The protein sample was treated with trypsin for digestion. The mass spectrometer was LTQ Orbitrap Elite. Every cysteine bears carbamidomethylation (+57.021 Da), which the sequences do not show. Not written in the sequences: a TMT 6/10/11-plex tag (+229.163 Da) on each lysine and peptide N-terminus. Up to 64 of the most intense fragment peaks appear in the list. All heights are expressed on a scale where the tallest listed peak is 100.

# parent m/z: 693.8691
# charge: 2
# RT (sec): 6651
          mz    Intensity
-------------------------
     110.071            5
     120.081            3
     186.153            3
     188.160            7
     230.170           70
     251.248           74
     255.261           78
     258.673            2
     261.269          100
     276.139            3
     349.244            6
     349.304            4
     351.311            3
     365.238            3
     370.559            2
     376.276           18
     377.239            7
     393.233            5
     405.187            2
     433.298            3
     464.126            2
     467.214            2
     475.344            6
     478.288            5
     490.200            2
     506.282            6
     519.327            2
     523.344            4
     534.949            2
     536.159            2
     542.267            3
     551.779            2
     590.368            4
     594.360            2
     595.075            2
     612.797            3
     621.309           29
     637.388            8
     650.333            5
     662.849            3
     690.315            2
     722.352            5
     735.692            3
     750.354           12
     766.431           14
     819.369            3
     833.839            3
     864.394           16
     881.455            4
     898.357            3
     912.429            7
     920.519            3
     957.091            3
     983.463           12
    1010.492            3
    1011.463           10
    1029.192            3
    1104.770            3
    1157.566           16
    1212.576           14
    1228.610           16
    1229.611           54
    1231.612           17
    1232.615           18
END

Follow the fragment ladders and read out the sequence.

The precursor has m/z 693.8691 and charge 2+, which gives a neutral mass of 1385.724 Da.

Series: y; read from: C-terminus; start: water plus a proton (19.018):
y1 376.276: +357.258 = K(+229.16)
y2 523.344: +147.068 = F
y3 637.388: +114.044 = N
y4 766.431: +129.043 = E
y5 881.455: +115.024 = D
y6 1010.492: +129.037 = E
Between the last y ion and the whole peptide (MH+): 376.24 = F with the terminal +229.16

Reading from the N-terminal end, the b series starts at a proton (1.007):
b1 377.239: +376.232 = F with the terminal +229.16
b2 506.282: +129.043 = E
b3 621.309: +115.027 = D
b4 750.354: +129.045 = E
b5 864.394: +114.040 = N
b6 1011.463: +147.069 = F
Spacing between the final b ion and MH+ minus water: 357.26 = K(+229.16)

The matched sequence, FEDENFK, has a theoretical mass of 1385.723 Da.

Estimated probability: 99%
Ion assignments: 120.081: Imm-F, 230.170: intact tag, 349.244: a1, 376.276: y1, 377.239: b1, 478.288: a2, 506.282: b2, 523.344: y2, 621.309: b3, 637.388: y3, 722.352: a4, 750.354: b4, 766.431: y4, 864.394: b5, 881.455: y5, 983.463: a6, 1010.492: y6, 1011.463: b6